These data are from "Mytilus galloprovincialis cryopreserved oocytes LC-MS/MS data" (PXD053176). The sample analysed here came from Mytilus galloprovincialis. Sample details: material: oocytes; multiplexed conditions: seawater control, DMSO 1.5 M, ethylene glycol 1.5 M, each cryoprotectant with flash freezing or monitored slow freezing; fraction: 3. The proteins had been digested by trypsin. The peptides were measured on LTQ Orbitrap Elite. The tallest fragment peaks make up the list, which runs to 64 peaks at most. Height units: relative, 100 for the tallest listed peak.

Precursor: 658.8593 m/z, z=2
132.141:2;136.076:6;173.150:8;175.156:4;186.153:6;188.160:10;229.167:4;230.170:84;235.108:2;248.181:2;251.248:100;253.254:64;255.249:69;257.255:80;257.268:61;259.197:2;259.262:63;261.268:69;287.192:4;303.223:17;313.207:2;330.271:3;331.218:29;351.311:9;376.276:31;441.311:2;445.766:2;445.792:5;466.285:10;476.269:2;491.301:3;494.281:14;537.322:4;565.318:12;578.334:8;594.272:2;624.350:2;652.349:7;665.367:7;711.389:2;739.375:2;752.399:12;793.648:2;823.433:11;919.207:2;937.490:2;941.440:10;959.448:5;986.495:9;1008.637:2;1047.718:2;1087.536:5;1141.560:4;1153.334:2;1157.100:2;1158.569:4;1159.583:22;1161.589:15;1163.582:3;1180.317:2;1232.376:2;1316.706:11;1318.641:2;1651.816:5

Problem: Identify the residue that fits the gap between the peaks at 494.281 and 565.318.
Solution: Subtraction gives 71.037, which matches the residue mass of alanine (A) (71.037).

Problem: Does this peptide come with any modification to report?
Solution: Reportable modification: yes; a TMT 6/10/11-plex tag on the N-terminus and a TMT 6/10/11-plex tag on K8.

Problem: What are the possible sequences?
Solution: (tmt)-TYASSSDK(tmt) - 99%

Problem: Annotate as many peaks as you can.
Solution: immonium Y = 136.08, whole tag = 230.17, a1 = 303.22, b1 = 331.22, y1 = 376.28, a2 = 466.29, b2-H2O = 476.27, y2 = 491.30, b2 = 494.28, a3 = 537.32, b3 = 565.32, y3 = 578.33, b4 = 652.35, y4 = 665.37, a5 = 711.39, b5 = 739.38, y5 = 752.40, y6 = 823.43, b7 = 941.44, y7 = 986.50, precursor = 1316.71